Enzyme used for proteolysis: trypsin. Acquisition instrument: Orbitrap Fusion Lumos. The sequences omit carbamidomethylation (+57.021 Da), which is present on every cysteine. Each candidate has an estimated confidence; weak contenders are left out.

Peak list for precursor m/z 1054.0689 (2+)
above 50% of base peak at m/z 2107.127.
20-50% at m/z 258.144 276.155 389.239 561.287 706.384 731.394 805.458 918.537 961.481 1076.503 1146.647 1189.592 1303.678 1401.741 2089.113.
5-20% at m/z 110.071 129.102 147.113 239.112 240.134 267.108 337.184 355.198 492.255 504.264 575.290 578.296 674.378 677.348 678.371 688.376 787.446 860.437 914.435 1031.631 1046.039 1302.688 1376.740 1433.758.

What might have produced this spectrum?
KPEHTLVLLDTEGLGDIEK (0.99)

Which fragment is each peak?
110.071: H immonium, 129.102: y_1-H2O+, 147.113: y_1+, 239.112: int HT, 258.144: y_2-H2O+, 267.108: int EH, 276.155: y_2+, 337.184: b_3-H2O+, 355.198: b_3+, 389.239: y_3+, 492.255: b_4+, 504.264: y_4+, 561.287: y_5+, 575.290: b_5-H2O+, 578.296: int PEHTL, 674.378: y_6+, 688.376: b_6-H2O+, 706.384: b_6+, 731.394: y_7+, 787.446: b_7-H2O+, 805.458: b_7+, 860.437: y_8+, 918.537: b_8+, 961.481: y_9+, 1031.631: b_9+, 1076.503: y_10+, 1146.647: b_10+, 1189.592: y_11+, 1302.688: y_12+, 1376.740: b_12+, 1401.741: y_13+, 1433.758: b_13+, 2107.127: prec+

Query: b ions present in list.
b3, b4, b6, b7, b8, b9, b10, b12 and b13.

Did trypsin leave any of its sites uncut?
No missed sites.

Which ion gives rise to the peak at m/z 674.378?
The peak at m/z 674.378 belongs to y_6+, i.e. the last 6 residues (LGDIEK), charge 1+.